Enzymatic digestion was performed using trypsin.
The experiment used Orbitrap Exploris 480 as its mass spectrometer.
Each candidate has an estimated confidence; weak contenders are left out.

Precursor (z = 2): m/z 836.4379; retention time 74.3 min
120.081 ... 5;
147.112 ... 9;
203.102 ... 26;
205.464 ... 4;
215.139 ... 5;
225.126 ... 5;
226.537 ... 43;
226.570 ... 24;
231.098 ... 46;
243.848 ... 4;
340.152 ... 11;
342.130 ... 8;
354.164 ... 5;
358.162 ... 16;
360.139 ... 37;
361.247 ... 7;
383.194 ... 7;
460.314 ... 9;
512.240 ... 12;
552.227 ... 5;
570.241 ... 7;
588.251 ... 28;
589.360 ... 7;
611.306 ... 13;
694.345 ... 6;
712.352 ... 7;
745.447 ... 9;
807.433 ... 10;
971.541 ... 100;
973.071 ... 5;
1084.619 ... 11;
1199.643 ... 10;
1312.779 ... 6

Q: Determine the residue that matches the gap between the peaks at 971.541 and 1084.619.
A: The residue matching the gap of 113.078 is leucine or isoleucine (L/I), residue mass 113.084.

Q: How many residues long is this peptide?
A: Residues: 15.

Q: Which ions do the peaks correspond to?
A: 147.112 = y1 +K; 361.247 = y3 +TI; 460.314 = y4 +V; 589.360 = y5 +E; 745.447 = y7 +GV; 971.541 = y9 +PE; 1084.619 = y10 +I; 1199.643 = y11 +D; 231.098 = b2 +TE; 360.139 = b3 +E; 588.251 = b5 +LD; 342.130 = b3-H2O; 570.241 = b5-H2O; 203.102 = a2; 215.139 = int. TI; 340.152 = int. ELD-H2O; 358.162 = int. ELD; 383.194 = int. PEGV; 611.306 = int. PEGVEV

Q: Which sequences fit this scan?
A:
1. TEELDIPEGVEVTIK	99%

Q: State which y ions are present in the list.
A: y1, y3, y4, y5, y7, y9, y10 and y11.

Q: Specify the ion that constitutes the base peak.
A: The peak at m/z 971.541 belongs to y9, i.e. the last 9 residues (PEGVEVTIK), charge 1+.